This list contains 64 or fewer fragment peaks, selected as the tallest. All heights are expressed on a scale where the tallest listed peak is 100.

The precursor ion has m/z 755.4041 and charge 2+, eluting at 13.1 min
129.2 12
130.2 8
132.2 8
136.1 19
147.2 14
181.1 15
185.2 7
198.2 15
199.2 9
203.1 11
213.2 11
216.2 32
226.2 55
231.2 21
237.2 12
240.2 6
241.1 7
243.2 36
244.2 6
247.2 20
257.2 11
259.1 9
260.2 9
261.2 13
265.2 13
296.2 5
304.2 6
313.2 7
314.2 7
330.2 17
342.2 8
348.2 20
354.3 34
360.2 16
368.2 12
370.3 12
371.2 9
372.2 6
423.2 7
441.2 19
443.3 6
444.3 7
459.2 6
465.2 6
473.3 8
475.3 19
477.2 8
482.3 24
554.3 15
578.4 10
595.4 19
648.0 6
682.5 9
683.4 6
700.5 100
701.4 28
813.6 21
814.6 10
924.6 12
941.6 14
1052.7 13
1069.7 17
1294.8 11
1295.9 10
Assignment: SQPQQQLPQSQIK 99%
Calculated monoisotopic mass: 1508.7947 Da; Precursor mass error: -0.7 ppm; Source protein: Double-stranded RNA-specific editase B2 isoform X1 (LOC412491, A0A7M7R861); Position in protein: 102-114; Species: Apis mellifera; Measured neutral mass: 1508.794 Da
Annotation:
129.2 12 y_1-H2O
130.2 8 ?
132.2 8 ?
136.1 19 ?
147.2 14 y_1
181.1 15 ?
185.2 7 ?
198.2 15 b_2-H2O
199.2 9 ?
203.1 11 ?
213.2 11 ?
216.2 32 b_2
226.2 55 ?
231.2 21 ?
237.2 12 ?
240.2 6 ?
241.1 7 ?
243.2 36 y_2-NH3
244.2 6 ?
247.2 20 ?
257.2 11 ?
259.1 9 ?
260.2 9 y_2
261.2 13 ?
265.2 13 ?
296.2 5 b_3-NH3
304.2 6 ?
313.2 7 b_3
314.2 7 ?
330.2 17 ?
342.2 8 ?
348.2 20 ?
354.3 34 ?
360.2 16 ?
368.2 12 ?
370.3 12 y_3-H2O
371.2 9 ?
372.2 6 ?
423.2 7 b_4-H2O
441.2 19 b_4
443.3 6 ?
444.3 7 ?
459.2 6 ?
465.2 6 ?
473.3 8 ?
475.3 19 y_4
477.2 8 ?
482.3 24 ?
554.3 15 ?
578.4 10 ?
595.4 19 ?
648.0 6 y_11^2
682.5 9 y_6-H2O
683.4 6 ?
700.5 100 y_6
701.4 28 y_6 iso1
813.6 21 y_7
814.6 10 y_7 iso1
924.6 12 y_8-NH3
941.6 14 y_8
1052.7 13 y_9-NH3
1069.7 17 y_9
1294.8 11 y_11
1295.9 10 y_11 iso1

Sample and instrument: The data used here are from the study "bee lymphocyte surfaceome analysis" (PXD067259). The sample material stems from Apis mellifera. Protein digestion was performed with trypsin. MS2 spectra: HCD, acquired on Orbitrap Exploris 240. Fragment tolerance: 0.5 m/z.